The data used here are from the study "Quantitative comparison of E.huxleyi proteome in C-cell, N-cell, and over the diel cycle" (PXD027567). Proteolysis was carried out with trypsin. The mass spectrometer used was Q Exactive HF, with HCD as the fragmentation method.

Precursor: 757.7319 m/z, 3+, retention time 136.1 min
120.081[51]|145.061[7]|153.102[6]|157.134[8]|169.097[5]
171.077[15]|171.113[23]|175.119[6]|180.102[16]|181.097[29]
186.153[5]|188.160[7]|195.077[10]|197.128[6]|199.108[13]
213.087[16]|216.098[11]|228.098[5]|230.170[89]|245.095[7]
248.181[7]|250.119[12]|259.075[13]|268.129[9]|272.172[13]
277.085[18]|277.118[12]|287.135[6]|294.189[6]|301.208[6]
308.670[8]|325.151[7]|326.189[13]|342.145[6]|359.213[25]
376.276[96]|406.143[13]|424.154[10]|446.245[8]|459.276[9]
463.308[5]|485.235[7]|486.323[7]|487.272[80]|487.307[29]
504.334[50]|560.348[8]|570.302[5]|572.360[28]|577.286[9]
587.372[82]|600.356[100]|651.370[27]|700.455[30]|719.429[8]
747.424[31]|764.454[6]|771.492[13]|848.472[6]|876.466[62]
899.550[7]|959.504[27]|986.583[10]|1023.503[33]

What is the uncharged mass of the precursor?
2270.174 Da, from (m/z − 1.00728) × 3.

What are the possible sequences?
(+229.16)-EQIFEM(+15.99)PTSGAAIM(+15.99)QK(+229.16)
Confidence: 99%

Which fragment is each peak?
imm F = 120.08, int SG = 145.06, int PT-CO = 171.11, int PT-H2O = 181.10, int PT = 199.11, int SGA = 216.10, whole tag = 230.17, int M(+15.99)P = 245.10, int EM(+15.99)-H2O = 259.08, int EM(+15.99) = 277.09, int FE = 277.12, int SGAA = 287.14, y3-CH4SO++ = 294.19, y3++ = 326.19, b1 = 359.21, y1 = 376.28, int FEM(+15.99)-H2O = 406.14, int FEM(+15.99) = 424.15, a2 = 459.28, int PTSGAA = 485.24, y2-H2O = 486.32, b2 = 487.27, y2-NH3 = 487.31, y2 = 504.33, a3 = 572.36, y3-CH4SO = 587.37, b3 = 600.36, y3 = 651.37, y4-CH4SO = 700.46, a4 = 719.43, b4 = 747.42, y4 = 764.45, y5-CH4SO = 771.49, a5 = 848.47, b5 = 876.47, y7-CH4SO = 899.55, b6-CH4SO = 959.50, y8-CH4SO = 986.58, b6 = 1023.50

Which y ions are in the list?
y1, y2, y3 and y4.